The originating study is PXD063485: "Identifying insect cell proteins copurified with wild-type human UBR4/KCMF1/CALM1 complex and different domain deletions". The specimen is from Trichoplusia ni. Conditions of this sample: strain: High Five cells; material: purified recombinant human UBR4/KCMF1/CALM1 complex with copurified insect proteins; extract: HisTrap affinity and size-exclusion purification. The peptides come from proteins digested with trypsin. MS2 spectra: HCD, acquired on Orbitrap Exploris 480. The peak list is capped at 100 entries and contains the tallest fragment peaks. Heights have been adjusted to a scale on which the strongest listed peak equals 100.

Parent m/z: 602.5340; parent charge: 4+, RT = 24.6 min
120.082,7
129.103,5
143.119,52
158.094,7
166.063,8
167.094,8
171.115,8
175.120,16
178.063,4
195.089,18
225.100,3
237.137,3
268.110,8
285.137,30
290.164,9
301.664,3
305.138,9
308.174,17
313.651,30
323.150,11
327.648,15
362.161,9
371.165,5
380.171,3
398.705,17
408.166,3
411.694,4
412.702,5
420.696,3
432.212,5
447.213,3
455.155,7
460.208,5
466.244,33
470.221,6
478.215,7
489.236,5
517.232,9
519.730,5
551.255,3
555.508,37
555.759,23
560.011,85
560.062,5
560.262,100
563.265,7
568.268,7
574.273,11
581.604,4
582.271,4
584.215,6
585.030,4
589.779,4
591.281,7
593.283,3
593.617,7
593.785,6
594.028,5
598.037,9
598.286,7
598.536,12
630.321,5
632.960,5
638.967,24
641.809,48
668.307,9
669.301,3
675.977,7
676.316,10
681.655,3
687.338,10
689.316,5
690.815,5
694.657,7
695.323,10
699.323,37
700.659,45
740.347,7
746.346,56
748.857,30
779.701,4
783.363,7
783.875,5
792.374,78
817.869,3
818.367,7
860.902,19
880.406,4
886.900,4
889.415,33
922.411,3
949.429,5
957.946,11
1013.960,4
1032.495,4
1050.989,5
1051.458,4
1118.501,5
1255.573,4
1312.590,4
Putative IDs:
1. AVHGQHGHSVDTLERDSDGSFR	almost certain, 99%
Modified residues: none
Theoretical neutral mass: 2406.1061 Da
Share of listed intensity explained: 70%
Cleavages seen: 15 of 21
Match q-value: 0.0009
Specificity: one end was not made by the enzyme
Assignments: 560.26 [y20++++ 13C], 560.01 [y20++++], 792.37 [y14++], 746.35 [y20+++], 143.12 [a2], 641.81 [y11++], 700.66 [y19+++], 699.32 [y12++], 466.24 [y4], 889.42 [y16++], 748.86 [y13++], 638.97 [y17+++], 860.90 [y15++], 195.09 [int HG], 308.17 [b3], 175.12 [y1], 598.54 [prec-NH3++++ 13C], 574.27 [y15+++], 957.95 [y17++], 323.15 [int HGQ], 687.34 [b7], 668.31 [y6], 598.04 [prec-H2O++++], 290.16 [b3-H2O], 167.09 [int HG-CO], 171.12 [b2], 783.36 [y14-H2O++], 598.29 [prec-NH3++++], 591.28 [y10++], 120.08 [imm. F], 593.62 [y16+++ 13C], 740.35 [y13-NH3++], 158.09 [y1-NH3], 563.27 [b11++], 470.22 [y8++], 460.21 [int HGQH], 412.70 [b8++], 630.32 [b6], 949.43 [y17-NH3++], 690.82 [y12-NH3++], 1051.46 [y9-NH3], 880.41 [y16-H2O++], 380.17 [int GQHG], 593.28 [y16+++], 447.21 [b9-H2O++], 237.14 [int VH], 681.66 [y18+++], 225.10 [int HS], 922.41 [y8-NH3]